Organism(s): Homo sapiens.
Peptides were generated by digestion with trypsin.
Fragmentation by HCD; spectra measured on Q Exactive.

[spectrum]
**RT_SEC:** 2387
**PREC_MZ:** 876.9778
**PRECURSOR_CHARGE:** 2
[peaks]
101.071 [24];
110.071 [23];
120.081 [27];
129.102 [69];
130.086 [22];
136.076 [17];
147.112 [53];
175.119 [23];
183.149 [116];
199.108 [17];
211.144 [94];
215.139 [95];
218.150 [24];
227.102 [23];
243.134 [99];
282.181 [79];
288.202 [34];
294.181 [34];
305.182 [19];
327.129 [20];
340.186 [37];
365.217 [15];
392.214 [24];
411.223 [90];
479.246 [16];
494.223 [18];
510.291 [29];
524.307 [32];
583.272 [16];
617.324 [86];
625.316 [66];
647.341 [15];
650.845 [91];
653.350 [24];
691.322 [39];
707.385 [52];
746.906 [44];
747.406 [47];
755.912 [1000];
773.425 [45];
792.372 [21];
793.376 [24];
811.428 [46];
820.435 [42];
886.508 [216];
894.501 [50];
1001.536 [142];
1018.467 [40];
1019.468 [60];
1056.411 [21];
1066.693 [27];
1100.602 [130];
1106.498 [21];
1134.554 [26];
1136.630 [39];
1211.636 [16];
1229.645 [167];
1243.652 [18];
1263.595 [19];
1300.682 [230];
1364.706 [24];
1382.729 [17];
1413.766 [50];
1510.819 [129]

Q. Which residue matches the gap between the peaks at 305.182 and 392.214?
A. The gap amounts to 87.032; the matching residue is serine (S) at residue mass 87.032.

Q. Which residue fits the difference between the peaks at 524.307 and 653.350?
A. Difference 129.043, in line with glutamate (E) (residue mass 129.043).

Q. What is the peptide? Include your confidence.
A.
#1 LEPLAEVDLRPQSSAK (very high, 99%)

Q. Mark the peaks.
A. Imm-Q 101.071 | y1-H2O 129.102 | y1-NH3 130.086 | y1 147.112 | int(PL-CO) 183.149 | int(EP-CO) 199.108 | int(PL) 211.144 | a2 215.139 | y2 218.150 | int(EP) 227.102 | b2 243.134 | int(PLA) 282.181 | y3 305.182 | b3 340.186 | y4 392.214 | int(EPLA) 411.223 | int(PLAEV) 510.291 | b5 524.307 | y6 617.324 | int(PLAEVD) 625.316 | y12++ 650.845 | b6 653.350 | y13++ 707.385 | y14-H2O++ 746.906 | y14-NH3++ 747.406 | y14++ 755.912 | y7 773.425 | y15-H2O++ 811.428 | y15++ 820.435 | y8 886.508 | y9 1001.536 | y10 1100.602 | b10 1136.630 | y11-H2O 1211.636 | y11 1229.645 | y12 1300.682 | y13 1413.766 | y14 1510.819
Looks chimeric with: QSQIQVFEDGADTTSPETPDSSASK/3 at m/z 875.73, with y5 479.246 | y7 691.322 | y8 792.372 | y10 1018.467